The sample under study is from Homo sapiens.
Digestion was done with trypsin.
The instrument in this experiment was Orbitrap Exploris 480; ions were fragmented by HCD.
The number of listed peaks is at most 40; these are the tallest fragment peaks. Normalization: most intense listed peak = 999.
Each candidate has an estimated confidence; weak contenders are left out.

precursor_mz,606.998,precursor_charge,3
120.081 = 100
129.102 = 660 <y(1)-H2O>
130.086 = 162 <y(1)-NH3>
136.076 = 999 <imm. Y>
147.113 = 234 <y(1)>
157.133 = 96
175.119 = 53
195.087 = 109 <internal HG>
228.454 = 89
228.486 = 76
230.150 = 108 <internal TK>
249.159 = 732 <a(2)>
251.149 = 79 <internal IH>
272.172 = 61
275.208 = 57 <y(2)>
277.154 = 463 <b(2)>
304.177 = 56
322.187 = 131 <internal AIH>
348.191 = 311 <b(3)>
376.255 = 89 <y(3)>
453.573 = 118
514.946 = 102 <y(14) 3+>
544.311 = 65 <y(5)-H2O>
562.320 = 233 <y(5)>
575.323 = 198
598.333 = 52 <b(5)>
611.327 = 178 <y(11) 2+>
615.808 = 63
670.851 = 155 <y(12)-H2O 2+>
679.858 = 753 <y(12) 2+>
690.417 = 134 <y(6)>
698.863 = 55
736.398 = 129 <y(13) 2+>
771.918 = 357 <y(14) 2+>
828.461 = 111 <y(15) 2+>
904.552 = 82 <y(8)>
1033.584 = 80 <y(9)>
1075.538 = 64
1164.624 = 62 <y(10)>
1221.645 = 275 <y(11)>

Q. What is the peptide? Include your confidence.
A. YLAIHGMETLKGETKK
Assignment confidence: confident